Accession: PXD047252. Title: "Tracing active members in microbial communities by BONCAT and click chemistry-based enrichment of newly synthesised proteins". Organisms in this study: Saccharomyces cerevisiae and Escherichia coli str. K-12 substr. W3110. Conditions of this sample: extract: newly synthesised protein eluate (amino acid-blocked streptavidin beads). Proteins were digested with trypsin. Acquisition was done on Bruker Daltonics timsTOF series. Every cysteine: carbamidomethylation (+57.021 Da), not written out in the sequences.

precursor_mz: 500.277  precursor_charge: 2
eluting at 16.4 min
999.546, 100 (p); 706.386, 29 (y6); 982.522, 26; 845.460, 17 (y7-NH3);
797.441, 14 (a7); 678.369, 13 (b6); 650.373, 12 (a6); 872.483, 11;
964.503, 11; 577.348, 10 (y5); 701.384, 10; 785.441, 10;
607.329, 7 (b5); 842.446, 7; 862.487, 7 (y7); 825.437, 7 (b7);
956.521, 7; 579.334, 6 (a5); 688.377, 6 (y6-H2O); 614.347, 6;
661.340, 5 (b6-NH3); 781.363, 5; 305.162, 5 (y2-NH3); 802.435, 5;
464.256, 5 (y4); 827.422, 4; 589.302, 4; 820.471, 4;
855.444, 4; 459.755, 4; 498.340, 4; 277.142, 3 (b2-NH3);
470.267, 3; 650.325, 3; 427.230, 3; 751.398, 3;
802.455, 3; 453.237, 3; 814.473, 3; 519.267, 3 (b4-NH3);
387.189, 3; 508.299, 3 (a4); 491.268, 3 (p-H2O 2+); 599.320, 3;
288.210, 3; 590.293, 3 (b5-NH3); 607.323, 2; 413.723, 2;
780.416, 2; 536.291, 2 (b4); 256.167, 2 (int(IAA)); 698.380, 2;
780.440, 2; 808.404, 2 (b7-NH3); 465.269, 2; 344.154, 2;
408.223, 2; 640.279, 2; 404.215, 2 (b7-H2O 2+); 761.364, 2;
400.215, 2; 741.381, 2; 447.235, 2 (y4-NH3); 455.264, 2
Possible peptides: {"HREIAAFR": "firm, 99%"}
Modified residues: none
Share of listed intensity explained: 60%
Source protein: Citrate synthase (gltA, P0ABH7)
Position in protein: 157-164
Organism: Escherichia coli
Order not shown by the fragments: none